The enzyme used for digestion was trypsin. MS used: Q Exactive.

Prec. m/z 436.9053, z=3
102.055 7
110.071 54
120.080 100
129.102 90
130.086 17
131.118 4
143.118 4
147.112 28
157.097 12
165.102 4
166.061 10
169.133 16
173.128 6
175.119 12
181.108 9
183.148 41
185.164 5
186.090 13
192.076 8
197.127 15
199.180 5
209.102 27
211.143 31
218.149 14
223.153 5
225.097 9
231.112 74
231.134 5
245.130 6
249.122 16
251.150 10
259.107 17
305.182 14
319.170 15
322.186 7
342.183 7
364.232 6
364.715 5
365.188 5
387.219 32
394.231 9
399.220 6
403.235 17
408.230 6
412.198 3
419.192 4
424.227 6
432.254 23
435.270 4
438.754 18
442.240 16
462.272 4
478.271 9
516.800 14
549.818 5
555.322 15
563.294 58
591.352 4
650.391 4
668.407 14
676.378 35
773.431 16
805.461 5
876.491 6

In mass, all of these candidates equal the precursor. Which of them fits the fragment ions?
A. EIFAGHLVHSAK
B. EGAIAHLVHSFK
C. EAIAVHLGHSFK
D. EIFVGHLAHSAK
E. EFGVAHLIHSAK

Candidate E: EFGVAHLIHSAK. Looking at matched b and y ions, we get 4 for A, 1 for B, 1 for C, 5 for D and 11 for E.

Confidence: 99%
Assigned peaks: 102.055 a1; 110.071 imm(H); 120.080 imm(F); 129.102 y1-H2O; 130.086 y1-NH3; 147.112 y1; 218.149 y2; 249.122 a2; 259.107 b2-H2O; 305.182 y3; 322.186 int. AHL; 364.232 int. HLI; 394.231 y7-H2O++; 403.235 y7++; 424.227 y4-H2O; 435.270 int. AHLI; 438.754 y8++; 442.240 y4; 516.800 y10++; 555.322 y5; 650.391 y6-H2O; 668.407 y6; 805.461 y7; 876.491 y8
Apparently also in the isolation window: VPLMIGSR/2 at m/z 436.75, with 175.119 y1; 197.127 b2; 319.170 y3; 432.254 y4; 563.294 y5; 676.378 y6; 773.431 y7